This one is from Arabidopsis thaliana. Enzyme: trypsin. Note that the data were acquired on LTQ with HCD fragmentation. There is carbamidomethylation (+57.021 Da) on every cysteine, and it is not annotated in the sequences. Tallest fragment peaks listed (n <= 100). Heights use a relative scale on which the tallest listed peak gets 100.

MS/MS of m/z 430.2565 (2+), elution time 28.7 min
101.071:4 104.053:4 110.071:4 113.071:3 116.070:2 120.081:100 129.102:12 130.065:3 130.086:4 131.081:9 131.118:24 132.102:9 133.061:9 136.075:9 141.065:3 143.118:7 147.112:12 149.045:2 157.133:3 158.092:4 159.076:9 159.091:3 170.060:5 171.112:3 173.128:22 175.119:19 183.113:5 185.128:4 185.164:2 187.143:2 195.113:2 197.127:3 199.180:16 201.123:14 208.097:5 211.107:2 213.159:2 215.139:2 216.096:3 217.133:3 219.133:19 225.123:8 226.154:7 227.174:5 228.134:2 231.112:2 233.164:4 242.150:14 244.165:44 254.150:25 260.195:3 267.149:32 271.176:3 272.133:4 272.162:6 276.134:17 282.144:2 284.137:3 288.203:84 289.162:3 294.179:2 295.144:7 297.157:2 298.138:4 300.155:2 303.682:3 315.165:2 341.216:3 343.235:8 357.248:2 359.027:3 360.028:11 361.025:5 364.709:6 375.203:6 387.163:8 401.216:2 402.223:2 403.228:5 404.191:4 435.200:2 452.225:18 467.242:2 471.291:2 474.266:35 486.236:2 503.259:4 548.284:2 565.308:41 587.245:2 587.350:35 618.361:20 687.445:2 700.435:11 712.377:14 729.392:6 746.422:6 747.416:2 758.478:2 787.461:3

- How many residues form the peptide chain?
  Residue count: 7.

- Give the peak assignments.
  147.112 is y1; 244.165 is y2; 343.235 is y3; 471.291 is y4; 618.361 is y5; 746.422 is y6; 242.150 is b2; 129.102 is y1-H2O; 130.086 is y1-NH3; 226.154 is y2-H2O; 729.392 is y6-NH3; 225.123 is b2-NH3; 375.203 is int FQV; 404.191 is int QFQ; 503.259 is int QFQV; 101.071 is imm(Q); 120.081 is imm(F)

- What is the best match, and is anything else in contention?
  LQFQVPK
Estimated confidence: 98%
Probable second peptide in the scan: ASLIADIR, charge 2, m/z 429.76; its peaks: 159.076 is b2; 175.119 is y1; 272.162 is b3; 288.203 is y2; 403.228 is y3; 474.266 is y4; 587.350 is y5; 700.435 is y6; 787.461 is y7